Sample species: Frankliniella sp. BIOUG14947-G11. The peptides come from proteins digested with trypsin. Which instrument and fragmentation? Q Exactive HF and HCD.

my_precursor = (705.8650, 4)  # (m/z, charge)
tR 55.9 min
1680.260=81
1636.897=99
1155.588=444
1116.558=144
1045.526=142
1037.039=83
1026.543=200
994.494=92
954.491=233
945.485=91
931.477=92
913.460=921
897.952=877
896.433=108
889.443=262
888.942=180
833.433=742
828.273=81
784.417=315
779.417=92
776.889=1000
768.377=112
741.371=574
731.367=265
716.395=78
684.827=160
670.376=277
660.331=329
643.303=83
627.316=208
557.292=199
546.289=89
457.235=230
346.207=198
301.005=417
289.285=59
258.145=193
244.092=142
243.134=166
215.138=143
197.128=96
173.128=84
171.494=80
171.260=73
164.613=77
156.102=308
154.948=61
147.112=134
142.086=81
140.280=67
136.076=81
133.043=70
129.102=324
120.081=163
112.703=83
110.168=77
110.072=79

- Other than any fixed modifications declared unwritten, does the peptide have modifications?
  Yes, the peptide has lactylation on K18.

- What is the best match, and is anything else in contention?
  KLEADINELEIALDHANK[Lactyl]ANAEAQK (probable)

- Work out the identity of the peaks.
  147.112  y1
346.207  y3
546.289  y5
660.331  y6
731.367  y7
931.477  y8
1045.526  y9
1116.558  y10
627.316  y11++
684.827  y12++
741.371  y13++
776.889  y14++
833.433  y15++
897.952  y16++
954.491  y17++
557.292  b5
670.376  b6
784.417  b7
913.460  b8
457.235  b8++
1026.543  b9
1155.588  b10
945.485  b17++
129.102  y1-H2O
258.145  y2-NH3
643.303  y6-NH3
768.377  y14-NH3++
888.942  y16-H2O++
889.443  y16-NH3++
896.433  b8-NH3
1037.039  b18-NH3++
215.138  LE-CO internal
243.134  LE internal
244.092  NE internal
110.072  immonium H